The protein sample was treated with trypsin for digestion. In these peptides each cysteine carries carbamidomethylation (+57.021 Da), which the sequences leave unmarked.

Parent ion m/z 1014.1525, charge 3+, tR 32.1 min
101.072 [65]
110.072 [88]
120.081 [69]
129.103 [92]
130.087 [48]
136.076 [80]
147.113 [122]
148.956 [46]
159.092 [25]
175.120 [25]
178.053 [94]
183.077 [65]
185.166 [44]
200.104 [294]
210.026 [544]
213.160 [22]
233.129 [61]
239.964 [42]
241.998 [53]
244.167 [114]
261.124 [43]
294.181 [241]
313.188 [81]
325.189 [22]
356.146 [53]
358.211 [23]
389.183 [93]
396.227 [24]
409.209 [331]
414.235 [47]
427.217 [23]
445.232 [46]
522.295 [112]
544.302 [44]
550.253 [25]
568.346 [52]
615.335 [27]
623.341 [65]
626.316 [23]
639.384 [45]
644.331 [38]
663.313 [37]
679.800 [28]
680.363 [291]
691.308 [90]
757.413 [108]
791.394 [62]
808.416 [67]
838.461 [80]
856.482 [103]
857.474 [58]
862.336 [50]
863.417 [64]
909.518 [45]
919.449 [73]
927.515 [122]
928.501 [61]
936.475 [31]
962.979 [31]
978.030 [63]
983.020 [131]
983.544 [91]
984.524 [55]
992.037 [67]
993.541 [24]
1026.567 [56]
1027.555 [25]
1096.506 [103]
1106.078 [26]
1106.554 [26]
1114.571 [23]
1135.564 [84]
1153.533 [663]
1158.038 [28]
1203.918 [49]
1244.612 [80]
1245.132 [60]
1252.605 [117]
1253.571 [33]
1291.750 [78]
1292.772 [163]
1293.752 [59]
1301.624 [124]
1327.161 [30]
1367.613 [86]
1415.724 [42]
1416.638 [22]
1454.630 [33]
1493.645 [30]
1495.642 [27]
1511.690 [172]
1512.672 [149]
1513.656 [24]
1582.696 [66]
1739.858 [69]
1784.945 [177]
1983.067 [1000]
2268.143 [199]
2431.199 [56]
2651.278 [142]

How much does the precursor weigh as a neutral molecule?
Subtract 1.00728 from the m/z and multiply the result by 3: 3039.436 Da.

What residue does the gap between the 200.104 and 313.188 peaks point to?
It works out to 113.084, which fits leucine or isoleucine (L/I) (residue mass 113.084).

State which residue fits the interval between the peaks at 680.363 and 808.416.
The observed gap, 128.053, agrees with the residue mass of glutamine (Q), 128.059.

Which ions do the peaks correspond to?
147.11 y1, 294.18 y2, 409.21 y3, 522.30 y4, 623.34 y5, 680.36 y6, 808.42 y7, 936.48 y8, 1096.51 y9, 1153.53 y10, 1252.61 y11, 1367.61 y12, 1454.63 y13, 1511.69 y14, 1582.70 y15, 200.10 b2, 313.19 b3, 414.24 b4, 644.33 b6, 757.41 b7, 856.48 b8, 927.52 b9, 1026.57 b10, 129.10 y1-H2O, 130.09 y1-NH3, 791.39 y7-NH3, 919.45 y8-NH3, 1493.65 y14-H2O, 183.08 b2-NH3, 396.23 b4-H2O, 626.32 b6-H2O, 838.46 b8-H2O, 909.52 b9-H2O, 185.17 int LV-CO, 213.16 int LV, 445.23 int ITTQ(+0.98), 101.07 imm(Q), 120.08 imm(F)

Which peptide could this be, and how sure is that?
AQITTQ(+0.98)LVAVEDSTAGSDVGCQQGTIDFK
Chance of being right: 0.98

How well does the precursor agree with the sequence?
The calculated m/z is 1014.1520, so the error is +0.5 ppm.

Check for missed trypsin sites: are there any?
No site was missed.

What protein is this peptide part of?
Right handed beta helix domain-containing protein (ACA1_153260, L8HFV3), residues 195 to 223.

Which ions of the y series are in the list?
y1, y2, y3, y4, y5, y6, y7, y8, y9, y10, y11, y12, y13, y14 and y15.